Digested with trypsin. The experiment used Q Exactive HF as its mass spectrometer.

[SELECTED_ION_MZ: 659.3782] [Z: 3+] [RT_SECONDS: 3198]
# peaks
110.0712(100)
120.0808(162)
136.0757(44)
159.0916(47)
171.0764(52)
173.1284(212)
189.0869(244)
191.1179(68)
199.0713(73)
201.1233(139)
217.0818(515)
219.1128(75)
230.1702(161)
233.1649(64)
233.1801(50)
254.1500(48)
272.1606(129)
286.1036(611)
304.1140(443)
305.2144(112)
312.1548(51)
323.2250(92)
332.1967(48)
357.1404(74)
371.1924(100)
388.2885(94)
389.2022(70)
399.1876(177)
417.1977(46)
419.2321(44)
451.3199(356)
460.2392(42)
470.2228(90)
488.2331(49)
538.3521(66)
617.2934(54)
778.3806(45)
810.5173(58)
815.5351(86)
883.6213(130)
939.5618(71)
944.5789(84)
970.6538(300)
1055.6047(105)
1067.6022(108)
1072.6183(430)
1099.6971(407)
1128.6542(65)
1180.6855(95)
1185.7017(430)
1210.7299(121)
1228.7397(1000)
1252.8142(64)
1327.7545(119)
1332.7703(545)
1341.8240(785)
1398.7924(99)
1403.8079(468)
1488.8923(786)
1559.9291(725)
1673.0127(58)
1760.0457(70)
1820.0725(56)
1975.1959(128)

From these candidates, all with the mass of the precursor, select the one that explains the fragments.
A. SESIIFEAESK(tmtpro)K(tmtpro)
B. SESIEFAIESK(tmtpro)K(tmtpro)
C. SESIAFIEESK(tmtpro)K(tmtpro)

SESIAFIEESK(tmtpro)K(tmtpro), labeled C. Per candidate, the matched b and y ions number 10 for A, 10 for B and 14 for C.

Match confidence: 99%
Interpreted peaks:
m/z 120.08: imm(F)
m/z 173.13: int SI-CO
m/z 189.09: a(2)
m/z 191.12: int AF-CO
m/z 199.07: b(2)-H2O
m/z 201.12: int SI
m/z 217.08: b(2)
m/z 219.11: int AF
m/z 254.15: int SIA-H2O
m/z 272.16: int SIA
m/z 286.10: b(3)-H2O
m/z 304.11: b(3)
m/z 305.21: whole tag
m/z 332.20: int IAF
m/z 389.20: a(4)
m/z 399.19: b(4)-H2O
m/z 417.20: b(4)
m/z 419.23: int SIAF
m/z 451.32: y(1)
m/z 460.24: a(5)
m/z 470.22: b(5)-H2O
m/z 488.23: b(5)
m/z 617.29: b(6)-H2O
m/z 883.62: y(2)
m/z 970.65: y(3)
m/z 1099.70: y(4)
m/z 1210.73: y(5)-H2O
m/z 1228.74: y(5)
m/z 1341.82: y(6)
m/z 1488.89: y(7)
m/z 1559.93: y(8)
m/z 1673.01: y(9)
m/z 1760.05: y(10)